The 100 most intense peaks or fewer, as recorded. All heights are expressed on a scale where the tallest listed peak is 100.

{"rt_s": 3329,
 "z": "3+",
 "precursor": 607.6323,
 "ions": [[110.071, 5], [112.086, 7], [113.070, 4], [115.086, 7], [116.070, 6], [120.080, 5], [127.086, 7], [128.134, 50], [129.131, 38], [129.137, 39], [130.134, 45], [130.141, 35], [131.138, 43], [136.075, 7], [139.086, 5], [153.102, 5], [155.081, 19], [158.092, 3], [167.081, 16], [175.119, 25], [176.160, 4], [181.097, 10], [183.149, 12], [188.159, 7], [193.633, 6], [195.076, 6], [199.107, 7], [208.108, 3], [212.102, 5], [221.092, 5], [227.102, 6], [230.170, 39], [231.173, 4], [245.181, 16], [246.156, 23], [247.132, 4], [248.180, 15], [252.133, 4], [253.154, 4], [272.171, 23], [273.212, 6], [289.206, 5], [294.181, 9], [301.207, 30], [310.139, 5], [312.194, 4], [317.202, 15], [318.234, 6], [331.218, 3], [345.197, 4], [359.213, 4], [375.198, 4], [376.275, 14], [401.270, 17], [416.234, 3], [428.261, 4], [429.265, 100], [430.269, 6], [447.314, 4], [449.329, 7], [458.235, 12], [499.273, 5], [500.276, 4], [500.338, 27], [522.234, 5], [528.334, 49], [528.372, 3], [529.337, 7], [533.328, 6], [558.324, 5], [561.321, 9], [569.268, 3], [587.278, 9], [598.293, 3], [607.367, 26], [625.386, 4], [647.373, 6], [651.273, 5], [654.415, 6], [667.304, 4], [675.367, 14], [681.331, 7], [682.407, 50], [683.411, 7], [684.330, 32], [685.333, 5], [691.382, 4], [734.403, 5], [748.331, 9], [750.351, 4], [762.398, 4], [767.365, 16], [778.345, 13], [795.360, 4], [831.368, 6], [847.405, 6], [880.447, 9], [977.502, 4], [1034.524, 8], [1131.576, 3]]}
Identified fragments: 175.119 y1; 246.156 y2; 375.198 y3; 522.234 y4; 651.273 y5; 748.331 y6; 301.207 b1; 429.265 b2; 528.334 b3; 625.386 b4; 682.407 b5; 158.092 y1-NH3; 458.235 y4-CH4SO; 587.278 y5-CH4SO; 684.330 y6-CH4SO; 831.368 y7-H3PO4; 598.293 y11-H3PO4²⁺; 273.212 a1; 401.270 a2; 500.338 a3; 654.415 a5; 252.133 internal PGP; 112.086 Imm-R-NH3; 230.170 intact tag; 128.134 reporter ion; 129.131 reporter ion; 129.137 reporter ion; 130.134 reporter ion; 130.141 reporter ion; 131.138 reporter ion; 231.173 intact tag+i; 430.269 b2+i; 529.337 b3+i; 683.411 b5+i; 685.333 y6-CH4SO+i
Peptide: [TMT6plex]-AQVPGPLT[Phospho]PEM[Oxidation]EAR (0.99)
Modified residues: a TMT 6/10/11-plex tag on the N-terminus, phosphorylation on T8 and oxidation on M11; Elemental formula: C72[13C]4H127N19[15N]O27PS; Monoisotopic mass: 1819.8742 Da; Error: +0.5 ppm; Protein's organism: Homo sapiens; Residues whose order the peaks leave open: P6-T8

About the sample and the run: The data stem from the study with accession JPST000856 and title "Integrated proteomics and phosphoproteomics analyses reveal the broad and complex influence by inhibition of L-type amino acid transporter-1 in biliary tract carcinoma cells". This one is from Homo sapiens. Experimental condition: strain: KKU-100; material: biliary tract cancer cells; extract: IMAC phosphopeptide enrichment. Enzyme: trypsin. The peptides were measured on Q Exactive.